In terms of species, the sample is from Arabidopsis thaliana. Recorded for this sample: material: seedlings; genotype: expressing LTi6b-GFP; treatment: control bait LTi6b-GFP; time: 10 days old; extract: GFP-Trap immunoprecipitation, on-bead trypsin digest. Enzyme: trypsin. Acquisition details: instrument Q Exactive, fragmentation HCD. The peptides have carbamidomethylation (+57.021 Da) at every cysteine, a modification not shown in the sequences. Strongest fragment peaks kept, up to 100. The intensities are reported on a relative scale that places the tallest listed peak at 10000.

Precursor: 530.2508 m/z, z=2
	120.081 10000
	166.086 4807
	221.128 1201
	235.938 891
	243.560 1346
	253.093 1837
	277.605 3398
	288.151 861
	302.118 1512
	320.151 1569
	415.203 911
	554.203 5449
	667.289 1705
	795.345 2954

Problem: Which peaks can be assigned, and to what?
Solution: 166.086 [y1 +F]; 253.093 [b2 +DH]; 554.203 [b5 +PGM(ox)]; 277.605 [b5²⁺]; 667.289 [b6 +I]; 795.345 [b7 +Q]; 302.118 [PGM(ox) internal]; 415.203 [PGM(ox)I internal]; 120.081 [immonium F]

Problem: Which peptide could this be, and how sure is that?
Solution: DHPGM(ox)IQVF [very strong]

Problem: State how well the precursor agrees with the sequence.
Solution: The m/z should be 530.2500 in theory, so the error is +1.4 ppm.

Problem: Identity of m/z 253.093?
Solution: m/z 253.093: b2, the first 2 residues (DH), charge 1+.

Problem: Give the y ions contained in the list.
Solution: y1.